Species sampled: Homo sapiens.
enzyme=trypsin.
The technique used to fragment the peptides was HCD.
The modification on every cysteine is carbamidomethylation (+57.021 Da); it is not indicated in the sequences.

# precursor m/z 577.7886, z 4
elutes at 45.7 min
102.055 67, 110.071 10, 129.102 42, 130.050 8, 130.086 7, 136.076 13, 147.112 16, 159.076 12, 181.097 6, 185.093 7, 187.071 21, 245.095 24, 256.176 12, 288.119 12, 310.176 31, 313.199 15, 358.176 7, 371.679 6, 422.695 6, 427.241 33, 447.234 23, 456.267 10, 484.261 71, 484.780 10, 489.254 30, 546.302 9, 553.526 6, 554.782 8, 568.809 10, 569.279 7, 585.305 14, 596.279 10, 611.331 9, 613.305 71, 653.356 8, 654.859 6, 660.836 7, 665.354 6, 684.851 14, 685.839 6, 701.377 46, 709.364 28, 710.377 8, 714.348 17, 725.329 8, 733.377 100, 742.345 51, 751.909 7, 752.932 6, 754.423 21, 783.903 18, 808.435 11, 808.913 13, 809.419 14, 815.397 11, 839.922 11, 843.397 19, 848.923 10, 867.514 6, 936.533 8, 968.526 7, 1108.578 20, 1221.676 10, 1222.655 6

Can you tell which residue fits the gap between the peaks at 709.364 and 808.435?
They sit 99.071 apart, and that matches valine (V) (residue mass 99.068).

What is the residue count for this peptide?
It has 20 residues.

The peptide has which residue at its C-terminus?
Lysine, K.

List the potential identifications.
RVGNGEETPM[Oxidation]IGDKVYVHYK
Probability correct: 0.99

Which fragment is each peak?
y12(2+) 733.377 | b5 484.261 | b6 613.305 | immonium E 102.055 | b7 742.345 | y12-64(2+) 701.377 | y1-18 129.102 | b4 427.241 | y2 310.176 | y12(3+) 489.254 | y5 709.364 | int PM[Oxidation] 245.095 | y3 447.234 | int GE 187.071 | y9 1108.578 | b8 843.397 | y13(2+) 783.903 | a7 714.348 | y1 147.112 | b3 313.199 | y11(2+) 684.851 | immonium Y 136.076 | b2 256.176 | int GE-28 159.076 | a8 815.397 | y6 808.435 | immonium H 110.071 | b6-17 596.279 | a5 456.267 | y10(2+) 611.331 | y4 546.302 | y7 936.533 | y1-17 130.086 | b7(2+) 371.679

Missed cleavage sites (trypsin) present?
Number missed: 2, directly after R1 and K14.

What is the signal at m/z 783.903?
The signal at m/z 783.903 is annotated y13(2+): the last 13 residues (TPMIGDKVYVHYK), charge 2+.

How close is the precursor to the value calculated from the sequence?
With a calculated m/z of 577.7902, the error comes to -2.8 ppm.

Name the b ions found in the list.
b2, b3, b4, b5, b6, b7 and b8.